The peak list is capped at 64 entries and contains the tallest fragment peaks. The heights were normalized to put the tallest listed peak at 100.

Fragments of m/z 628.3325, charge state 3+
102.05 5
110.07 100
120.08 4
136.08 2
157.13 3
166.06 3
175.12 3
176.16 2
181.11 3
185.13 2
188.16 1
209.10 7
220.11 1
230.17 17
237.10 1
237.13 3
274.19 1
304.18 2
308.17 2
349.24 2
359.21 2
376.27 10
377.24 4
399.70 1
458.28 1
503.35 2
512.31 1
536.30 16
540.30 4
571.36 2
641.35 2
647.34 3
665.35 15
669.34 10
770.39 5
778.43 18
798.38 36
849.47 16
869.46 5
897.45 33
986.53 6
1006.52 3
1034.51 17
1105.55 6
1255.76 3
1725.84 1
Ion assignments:
102.05: imm(E)
110.07: imm(H)
120.08: imm(F)
136.08: imm(Y)
157.13: int. AL-CO
181.11: int. HA-CO
185.13: int. AL
209.10: int. HA
230.17: whole tag
237.13: int. VH
308.17: int. VHA
349.24: a1
376.27: y1
377.24: b1
512.31: a2
536.30: y2
540.30: b2
641.35: a3
647.34: y3-H2O
665.35: y3
669.34: b3
770.39: a4
778.43: y4
798.38: b4
849.47: y5
869.46: a5
897.45: b5
986.53: y6
1006.52: a6
1034.51: b6
1105.55: b7
Candidate: (tmt)-FYEEVHALEC(cam)K(tmt) (confidence 99%)
Formula: C80[13C]8H133N17[15N]2O24S | Calculated mass: 1881.9701 Da | Precursor error: +3.0 ppm | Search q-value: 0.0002 | Protein: Nucleosome assembly protein 1-like 1 (NEMVEDRAFT_v1g236778, A7RZK7) | Protein positions: 84-94 | Neutral mass: 1881.976 Da

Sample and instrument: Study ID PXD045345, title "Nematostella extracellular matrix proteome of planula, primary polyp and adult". The sample under study is from Nematostella vectensis. Recorded for this sample: material: decellularized mesoglea (extracellular matrix). Digestion protease: trypsin. The instrument used was Q Exactive.